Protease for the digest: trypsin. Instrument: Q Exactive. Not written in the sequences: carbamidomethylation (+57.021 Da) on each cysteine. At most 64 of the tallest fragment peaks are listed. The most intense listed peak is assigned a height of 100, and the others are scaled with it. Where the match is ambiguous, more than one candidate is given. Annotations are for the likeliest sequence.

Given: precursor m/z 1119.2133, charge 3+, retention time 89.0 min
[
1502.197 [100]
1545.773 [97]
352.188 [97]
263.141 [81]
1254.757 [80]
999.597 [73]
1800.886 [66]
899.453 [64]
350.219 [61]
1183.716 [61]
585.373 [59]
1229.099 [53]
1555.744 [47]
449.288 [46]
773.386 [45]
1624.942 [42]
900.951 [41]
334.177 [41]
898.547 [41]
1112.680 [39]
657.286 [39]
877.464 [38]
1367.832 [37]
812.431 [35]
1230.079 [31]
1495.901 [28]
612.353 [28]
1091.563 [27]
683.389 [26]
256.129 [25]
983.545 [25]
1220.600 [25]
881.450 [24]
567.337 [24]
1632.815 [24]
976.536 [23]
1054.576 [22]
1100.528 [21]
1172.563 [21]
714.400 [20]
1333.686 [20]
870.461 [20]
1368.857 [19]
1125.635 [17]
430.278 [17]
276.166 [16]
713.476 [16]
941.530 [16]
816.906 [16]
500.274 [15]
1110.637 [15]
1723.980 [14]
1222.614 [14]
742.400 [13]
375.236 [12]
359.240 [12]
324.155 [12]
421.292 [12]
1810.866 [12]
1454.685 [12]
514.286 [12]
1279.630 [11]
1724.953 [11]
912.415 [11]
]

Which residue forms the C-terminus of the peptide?
Arginine, i.e. R.

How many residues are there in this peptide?
It contains 30 residues.

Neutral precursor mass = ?
The neutral mass is 3354.618 Da, from (m/z − 1.00728) × 3.

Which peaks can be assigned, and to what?
359.240 → y3
430.278 → y4
567.337 → y5
714.400 → y6
877.464 → y7
976.536 → y8
1091.563 → y9
1220.600 → y10
1333.686 → y11
1545.773 → y13
773.386 → y13^2
1632.815 → y14
816.906 → y14^2
1800.886 → y16
900.951 → y16^2
1229.099 → y22^2
350.219 → b3
449.288 → b4
612.353 → b5
683.389 → b6
812.431 → b7
1222.614 → b11
1279.630 → b12
1555.744 → b14
1810.866 → b17
881.450 → b8-H2O
1454.685 → b26-H2O^2
421.292 → a4
256.129 → int PAS
263.141 → int VY
324.155 → int PPE
334.177 → int VYA
657.286 → int PPEGFE

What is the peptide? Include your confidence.
LVHVYAESPPEGFEPASPDLEDVYFHALAR
Confidence in the match: 99%
Lower-ranked matches: none
Probable co-eluting peptide: ILESAVEQLAAITGQKPIVTR/2 at m/z 1119.15, with y2 276.166, y3 375.236, b5 514.286, y5 585.373, b7 742.400, b8 870.461, y8 898.547, b9 983.545, y9 999.597, b10 1054.576, y10 1112.680, y11 1183.716, y12 1254.757, y13 1367.832, y14 1495.901, y15 1624.942